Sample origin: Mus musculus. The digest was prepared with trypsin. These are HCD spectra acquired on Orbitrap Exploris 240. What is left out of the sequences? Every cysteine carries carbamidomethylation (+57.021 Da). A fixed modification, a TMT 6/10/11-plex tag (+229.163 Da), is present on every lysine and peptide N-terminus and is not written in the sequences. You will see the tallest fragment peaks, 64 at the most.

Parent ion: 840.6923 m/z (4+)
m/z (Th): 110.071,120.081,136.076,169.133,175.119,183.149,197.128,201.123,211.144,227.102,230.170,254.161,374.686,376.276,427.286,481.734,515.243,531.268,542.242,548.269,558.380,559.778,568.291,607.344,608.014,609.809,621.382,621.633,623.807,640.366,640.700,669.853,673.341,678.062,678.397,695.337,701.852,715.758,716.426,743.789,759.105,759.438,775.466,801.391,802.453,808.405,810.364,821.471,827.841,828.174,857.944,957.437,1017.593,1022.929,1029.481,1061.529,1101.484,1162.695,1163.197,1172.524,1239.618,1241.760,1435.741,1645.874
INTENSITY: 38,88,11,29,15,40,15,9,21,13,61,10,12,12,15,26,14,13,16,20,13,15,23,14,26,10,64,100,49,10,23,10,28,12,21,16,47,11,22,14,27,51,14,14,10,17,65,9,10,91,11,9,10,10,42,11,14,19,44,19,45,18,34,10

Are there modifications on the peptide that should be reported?
Yes, modified as follows: oxidation on M4.

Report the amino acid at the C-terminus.
Residue: arginine (R).

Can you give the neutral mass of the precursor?
Applying (m/z − 1.00728) × 4 yields 3358.740 Da.

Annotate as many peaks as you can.
y1 175.119, y7 801.391, y9 1029.481, y9^2+ 515.243, y11 1239.618, y12^2+ 669.853, y13 1435.741, y15 1645.874, b4^2+ 374.686, b6^2+ 481.734, b7 1061.529, b7^2+ 531.268, b8^2+ 559.778, b9^2+ 623.807, b10^2+ 673.341, b11^2+ 701.852, b13^2+ 808.405, b14^2+ 857.944, immonium H 110.071, immonium F 120.081, immonium Y 136.076, cleaved tag 230.170

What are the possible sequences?
YAHM(+15.99)VDVGQVGVNVPIPVPLPMFSFTGSR
Posterior probability: 99%

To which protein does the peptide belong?
Methylmalonate-semialdehyde/malonate-semialdehyde dehydrogenase [acylating], mitochondrial (Aldh6a1, Q9EQ20), residues 460 to 488.